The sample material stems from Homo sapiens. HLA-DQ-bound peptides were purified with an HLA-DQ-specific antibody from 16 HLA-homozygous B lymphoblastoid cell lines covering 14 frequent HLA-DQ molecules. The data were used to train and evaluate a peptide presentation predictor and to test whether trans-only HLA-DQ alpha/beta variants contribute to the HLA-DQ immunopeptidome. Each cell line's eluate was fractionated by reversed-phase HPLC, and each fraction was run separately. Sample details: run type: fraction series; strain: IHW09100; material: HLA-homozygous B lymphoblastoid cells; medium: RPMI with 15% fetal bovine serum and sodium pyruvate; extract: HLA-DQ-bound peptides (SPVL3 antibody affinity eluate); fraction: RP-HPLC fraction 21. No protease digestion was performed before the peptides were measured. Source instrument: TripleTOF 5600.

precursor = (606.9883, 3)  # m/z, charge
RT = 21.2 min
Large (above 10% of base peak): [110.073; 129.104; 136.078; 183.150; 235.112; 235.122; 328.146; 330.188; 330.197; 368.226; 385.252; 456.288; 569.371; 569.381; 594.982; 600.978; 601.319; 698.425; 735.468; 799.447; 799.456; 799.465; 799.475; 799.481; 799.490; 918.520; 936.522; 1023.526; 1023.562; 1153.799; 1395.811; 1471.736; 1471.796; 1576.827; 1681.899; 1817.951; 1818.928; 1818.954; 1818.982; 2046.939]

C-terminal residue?
Arginine, written R.

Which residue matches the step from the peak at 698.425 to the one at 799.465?
Observed difference: 101.040. Matching residue: threonine (T). Residue mass: 101.048.

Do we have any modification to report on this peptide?
The answer is no.

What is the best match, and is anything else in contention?
HPIDGYLSHTELAPLR
Reliability: almost certain, 99%

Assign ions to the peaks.
| m/z | ion |
|---|---|
| 385.252 | y3 |
| 456.288 | y4 |
| 569.381 | y5 |
| 698.425 | y6 |
| 799.465 | y7 |
| 936.522 | y8 |
| 1023.562 | y9 |
| 1471.736 | y13 |
| 1681.899 | y15 |
| 235.122 | b2 |
| 368.226 | y3-NH3 |
| 918.520 | y8-H2O |
| 330.188 | b3-H2O |
| 600.978 | p-H2O³⁺ |
| 601.319 | p-NH3³⁺ |
| 1818.954 | p |
| 110.073 | imm. H |
| 136.078 | imm. Y |